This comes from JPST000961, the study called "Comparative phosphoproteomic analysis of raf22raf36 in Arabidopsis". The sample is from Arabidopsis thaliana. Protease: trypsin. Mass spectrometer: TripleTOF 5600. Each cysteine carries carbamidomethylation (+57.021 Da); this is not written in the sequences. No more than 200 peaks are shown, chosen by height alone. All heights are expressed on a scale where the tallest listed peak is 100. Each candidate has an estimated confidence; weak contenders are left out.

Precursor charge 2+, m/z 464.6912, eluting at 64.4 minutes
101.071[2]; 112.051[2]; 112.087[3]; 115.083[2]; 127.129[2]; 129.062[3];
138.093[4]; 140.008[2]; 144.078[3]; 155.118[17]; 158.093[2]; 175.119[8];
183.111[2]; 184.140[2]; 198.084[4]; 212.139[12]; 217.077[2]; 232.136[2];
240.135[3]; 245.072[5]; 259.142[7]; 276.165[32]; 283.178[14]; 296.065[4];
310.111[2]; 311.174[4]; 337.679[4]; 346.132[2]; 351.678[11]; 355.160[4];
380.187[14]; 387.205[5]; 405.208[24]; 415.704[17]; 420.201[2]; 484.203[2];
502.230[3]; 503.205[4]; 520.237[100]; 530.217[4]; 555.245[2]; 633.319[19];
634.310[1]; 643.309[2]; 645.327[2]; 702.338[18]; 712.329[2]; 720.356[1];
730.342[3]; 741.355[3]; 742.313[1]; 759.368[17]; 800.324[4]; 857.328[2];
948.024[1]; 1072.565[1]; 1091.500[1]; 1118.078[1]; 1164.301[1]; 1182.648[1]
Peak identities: 175.119: y1, 276.165: y2, 405.208: y3, 520.237: y4, 633.319: y5, 800.324: y6, 857.328: y7, 296.065: b3, 158.093: y1-NH3, 259.142: y2-NH3, 387.205: y3-H2O, 502.230: y4-H2O, 503.205: y4-NH3, 702.338: y6-H3PO4, 351.678: y6-H3PO4^2, 759.368: y7-H3PO4, 380.187: y7-H3PO4^2, 198.084: b3-H3PO4, 311.174: b4-H3PO4, 555.245: b6-H3PO4, 101.071: a2, 415.704: precursor-H3PO4^2, 112.087: immonium R-NH3
Proposed peptide: AGS[+79.9663]IDETR
Probability: 99%
Modified residues: phosphorylation on S3
Chemical formula: C33H58N11O18P
Monoisotopic mass: 927.3699 Da
Precursor error: -2.2 ppm
Intensity explained: 73%
Stretches of unproven order: none